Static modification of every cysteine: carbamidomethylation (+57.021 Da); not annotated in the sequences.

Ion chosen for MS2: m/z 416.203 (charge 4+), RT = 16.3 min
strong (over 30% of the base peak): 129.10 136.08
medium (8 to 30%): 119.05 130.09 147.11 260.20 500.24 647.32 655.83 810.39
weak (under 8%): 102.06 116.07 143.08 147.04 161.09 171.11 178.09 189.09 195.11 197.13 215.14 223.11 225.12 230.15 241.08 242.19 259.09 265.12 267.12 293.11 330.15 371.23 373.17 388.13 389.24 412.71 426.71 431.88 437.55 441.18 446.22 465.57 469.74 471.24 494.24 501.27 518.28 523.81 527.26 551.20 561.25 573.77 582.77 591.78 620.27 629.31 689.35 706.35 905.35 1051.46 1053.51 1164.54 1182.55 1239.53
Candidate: YSTKEDKYEEEIK
Estimated confidence: near certain, 99%
PTMs: none | Backbone bonds with an ion: 12 of 12 | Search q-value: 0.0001 | Organism: Homo sapiens | Neutral mass: 1660.783 Da | Order not fixed by the main ion series: none
Ions assigned: imm E = 102.06 | y1-H2O+ = 129.10 | y1-NH3+ = 130.09 | imm Y = 136.08 | y1+ = 147.11 | internal ST-CO = 161.09 | internal ST = 189.09 | a2+ = 223.11 | internal TK = 230.15 | internal EE-H2O = 241.08 | y2-H2O+ = 242.19 | internal EE = 259.09 | y2+ = 260.20 | internal YE-CO = 265.12 | internal YE = 293.11 | y3-H2O+ = 371.23 | internal KED = 373.17 | internal EEE = 388.13 | y3+ = 389.24 | b7++ = 426.71 | y10+++ = 437.55 | internal STKE = 446.22 | y7++ = 469.74 | y11+++ = 471.24 | y12+++ = 500.24 | internal KEDK = 501.27 | y4+ = 518.28 | y8++ = 527.26 | internal YEEE = 551.20 | y9-H2O++ = 582.77 | y9++ = 591.78 | y5-H2O+ = 629.31 | y5+ = 647.32 | y10++ = 655.83 | y11++ = 706.35 | y6+ = 810.39 | y8+ = 1053.51 | y9-H2O+ = 1164.54 | y9+ = 1182.55

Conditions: Species: Homo sapiens. Recorded for this sample: material: right atrium biopsy; clinical group: mitral valve regurgitation; fraction: 5. Proteolysis: trypsin. These are HCD spectra acquired on Q Exactive.